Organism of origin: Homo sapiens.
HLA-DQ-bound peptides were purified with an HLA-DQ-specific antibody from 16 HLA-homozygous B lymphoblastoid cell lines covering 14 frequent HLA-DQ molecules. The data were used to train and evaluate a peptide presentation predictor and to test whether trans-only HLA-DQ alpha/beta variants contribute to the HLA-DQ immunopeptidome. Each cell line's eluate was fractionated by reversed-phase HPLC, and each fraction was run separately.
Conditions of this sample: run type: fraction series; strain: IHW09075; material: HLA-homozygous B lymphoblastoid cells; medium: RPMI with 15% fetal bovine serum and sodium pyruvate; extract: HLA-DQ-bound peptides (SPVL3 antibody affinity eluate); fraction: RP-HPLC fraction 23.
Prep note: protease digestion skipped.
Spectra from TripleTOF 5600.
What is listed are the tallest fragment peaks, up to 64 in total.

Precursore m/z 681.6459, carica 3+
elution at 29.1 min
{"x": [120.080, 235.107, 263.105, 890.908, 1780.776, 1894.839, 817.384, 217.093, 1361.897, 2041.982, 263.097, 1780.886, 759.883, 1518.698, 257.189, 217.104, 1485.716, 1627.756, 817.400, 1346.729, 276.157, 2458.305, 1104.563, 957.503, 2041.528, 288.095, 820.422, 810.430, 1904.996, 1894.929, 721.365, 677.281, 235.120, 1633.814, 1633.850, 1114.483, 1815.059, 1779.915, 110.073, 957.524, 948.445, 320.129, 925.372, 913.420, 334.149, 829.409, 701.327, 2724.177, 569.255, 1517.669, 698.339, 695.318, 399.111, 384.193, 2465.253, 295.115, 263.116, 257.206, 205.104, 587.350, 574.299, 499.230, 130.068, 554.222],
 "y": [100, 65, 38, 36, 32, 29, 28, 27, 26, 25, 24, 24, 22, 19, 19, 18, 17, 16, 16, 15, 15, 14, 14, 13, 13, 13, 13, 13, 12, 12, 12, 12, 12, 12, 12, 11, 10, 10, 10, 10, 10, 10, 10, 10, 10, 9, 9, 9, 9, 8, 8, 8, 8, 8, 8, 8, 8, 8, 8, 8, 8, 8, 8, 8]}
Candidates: {"FDFDGDEIFHVDMAKKE": "confident"}
Modifications: none
Elemental formula: C92H131N21O30S
Bonds covered: 10 of 16
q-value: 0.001
Taxon: Homo sapiens
Observed mass: 2041.916 Da
Stretches of unproven order: F1-D2, G5-D6, E7-I8, D12-K15
Assigned peaks:
110.073,H immonium
120.080,F immonium
130.068,y2-NH3(2+)
235.107,a2
263.105,b2
276.157,y2
320.129,internal FDG
499.230,internal FHVD
721.365,y6
759.883,y13(2+)
817.384,y14(2+)
820.422,y7
890.908,y15(2+)
948.445,b16(2+)
957.503,y8
1104.563,y9
1346.729,y11
1518.698,y13
1633.814,y14
1780.776,y15